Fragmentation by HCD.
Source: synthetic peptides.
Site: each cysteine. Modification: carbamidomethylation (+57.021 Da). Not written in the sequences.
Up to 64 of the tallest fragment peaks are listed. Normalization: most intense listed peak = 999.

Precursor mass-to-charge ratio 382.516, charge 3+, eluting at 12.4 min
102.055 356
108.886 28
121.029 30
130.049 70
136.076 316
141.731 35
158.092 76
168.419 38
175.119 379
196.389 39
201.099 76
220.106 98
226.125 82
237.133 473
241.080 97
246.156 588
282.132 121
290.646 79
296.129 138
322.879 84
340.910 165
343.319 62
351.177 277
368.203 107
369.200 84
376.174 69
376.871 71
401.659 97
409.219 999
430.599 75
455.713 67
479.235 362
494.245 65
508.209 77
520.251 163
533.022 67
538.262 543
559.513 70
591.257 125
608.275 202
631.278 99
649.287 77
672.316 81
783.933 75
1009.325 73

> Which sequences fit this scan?
  VHNQEEYAR (0.99)

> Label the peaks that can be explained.
E immonium (102.055) | Y immonium (136.076) | y1-NH3 (158.092) | y1 (175.119) | b2 (237.133) | y2 (246.156) | b5-NH3++ (296.129) | b3 (351.177) | y3 (409.219) | b4 (479.235) | y4-H2O (520.251) | y4 (538.262) | b5-NH3 (591.257) | b5 (608.275) | y5-H2O (649.287)

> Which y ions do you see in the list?
y1, y2, y3 and y4.

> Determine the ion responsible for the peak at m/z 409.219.
m/z 409.219 corresponds to y3, i.e. the last 3 residues (YAR), charge 1+.

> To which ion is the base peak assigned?
m/z 409.219 is identified as y3, representing the last 3 residues (YAR), charge 1+.

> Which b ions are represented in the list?
b2, b3, b4 and b5.